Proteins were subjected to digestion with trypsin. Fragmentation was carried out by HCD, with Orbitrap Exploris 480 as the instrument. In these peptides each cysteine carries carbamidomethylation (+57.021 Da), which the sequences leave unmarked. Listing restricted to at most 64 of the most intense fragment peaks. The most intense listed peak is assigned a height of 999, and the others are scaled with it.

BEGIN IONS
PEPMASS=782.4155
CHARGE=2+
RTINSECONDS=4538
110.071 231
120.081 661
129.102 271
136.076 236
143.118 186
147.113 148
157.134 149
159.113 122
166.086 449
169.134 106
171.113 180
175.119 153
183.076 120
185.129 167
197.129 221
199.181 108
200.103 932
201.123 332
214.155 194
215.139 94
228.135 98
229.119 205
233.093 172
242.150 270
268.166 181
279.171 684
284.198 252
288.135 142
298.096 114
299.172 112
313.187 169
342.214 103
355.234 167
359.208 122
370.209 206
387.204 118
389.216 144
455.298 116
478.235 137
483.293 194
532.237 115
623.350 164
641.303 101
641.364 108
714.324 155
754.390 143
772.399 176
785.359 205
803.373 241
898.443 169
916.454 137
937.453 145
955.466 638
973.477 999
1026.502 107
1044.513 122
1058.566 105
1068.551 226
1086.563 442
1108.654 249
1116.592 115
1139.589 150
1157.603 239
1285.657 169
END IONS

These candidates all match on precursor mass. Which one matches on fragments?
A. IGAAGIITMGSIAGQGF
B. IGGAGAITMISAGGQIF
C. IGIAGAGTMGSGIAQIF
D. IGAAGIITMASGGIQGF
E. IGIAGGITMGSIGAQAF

C, sequence IGIAGAGTMGSGIAQIF.

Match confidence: near certain, 99%
Peak assignments: 166.09: y1+; 279.17: y2+; 171.11: b2+; 284.20: b3+; 355.23: b4+; 483.29: b6+; 641.36: b8+; 772.40: b9+; 916.45: b11+; 973.48: b12+; 1086.56: b13+; 1157.60: b14+; 1285.66: b15+; 389.22: y3-H2O+; 623.35: b8-H2O+; 754.39: b9-H2O+; 898.44: b11-H2O+; 955.47: b12-H2O+; 1068.55: b13-H2O+; 1139.59: b14-H2O+; 143.12: a2+; 455.30: a6+; 1058.57: a13+; 157.13: int. IA-CO; 185.13: int. IA; 200.10: int. AQ; 214.16: int. QI-CO; 242.15: int. QI; 299.17: int. GIAG; 313.19: int. IAQ; 370.21: int. GIAQ; 120.08: imm. F